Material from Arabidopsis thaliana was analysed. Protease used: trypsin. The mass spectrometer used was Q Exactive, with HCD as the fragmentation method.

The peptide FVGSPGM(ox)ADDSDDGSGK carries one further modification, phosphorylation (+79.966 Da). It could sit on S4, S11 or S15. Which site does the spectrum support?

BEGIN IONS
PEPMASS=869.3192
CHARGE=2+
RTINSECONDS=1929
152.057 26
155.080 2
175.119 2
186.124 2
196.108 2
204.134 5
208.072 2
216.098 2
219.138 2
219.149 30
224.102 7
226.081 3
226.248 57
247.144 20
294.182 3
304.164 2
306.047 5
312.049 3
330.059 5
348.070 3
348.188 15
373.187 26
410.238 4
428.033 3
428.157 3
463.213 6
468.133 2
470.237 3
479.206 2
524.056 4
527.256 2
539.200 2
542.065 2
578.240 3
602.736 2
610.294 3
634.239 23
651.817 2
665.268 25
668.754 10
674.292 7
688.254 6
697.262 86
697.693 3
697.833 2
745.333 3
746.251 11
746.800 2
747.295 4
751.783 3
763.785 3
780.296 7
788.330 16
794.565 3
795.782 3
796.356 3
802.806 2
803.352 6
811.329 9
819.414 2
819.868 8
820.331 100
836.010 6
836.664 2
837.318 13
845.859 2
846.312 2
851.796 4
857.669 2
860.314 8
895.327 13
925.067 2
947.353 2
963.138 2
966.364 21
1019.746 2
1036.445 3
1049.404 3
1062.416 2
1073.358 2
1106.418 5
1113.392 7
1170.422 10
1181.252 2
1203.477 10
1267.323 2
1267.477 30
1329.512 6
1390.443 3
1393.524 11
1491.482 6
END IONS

The site is S4, and the peptide is written FVGS(ph)PGM(ox)ADDSDDGSGK. Take y13^2 at 634.239, y7 at 665.268 and y13 at 1267.477: this evidence fits S4 and not S11. S4 fits y13^2 at 634.239, y7 at 665.268 and y13 at 1267.477; the alternative, S15, fails to.

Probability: 99%
Peak annotations: prec-H3PO4^2 at 820.33; y15-H3PO4^2 at 697.26; y13 at 1267.48; a2 at 219.15; b4-H3PO4 at 373.19; y7 at 665.27; y13^2 at 634.24; y10 at 966.36; b2 at 247.14; y4 at 348.19; y9 at 895.33; prec-CH4SO^2 at 837.32; y15-H3PO4 at 1393.52; y15^2 at 746.25; y13-CH4SO at 1203.48; y12 at 1170.42; y14-H3PO4^2 at 668.75; prec-H2O^2 at 860.31; y11 at 1113.39; y8 at 780.30; b7-H3PO4 at 674.29; y15 at 1491.48; y5 at 463.21; y12-CH4SO at 1106.42; y2 at 204.13; y16-H3PO4^2 M+1 at 747.30; y6 at 578.24; b8-H3PO4 at 745.33; y11-CH4SO at 1049.40; b13 at 1390.44; b5-H3PO4 at 470.24; y16^2 at 795.78; y16-CH4SO^2 at 763.79; b11-H3PO4 at 1062.42; y16-H3PO4^2 at 746.80; y2-H2O at 186.12; b10 at 1073.36; b6-H3PO4 at 527.26; internal PG at 155.08; b3 at 304.16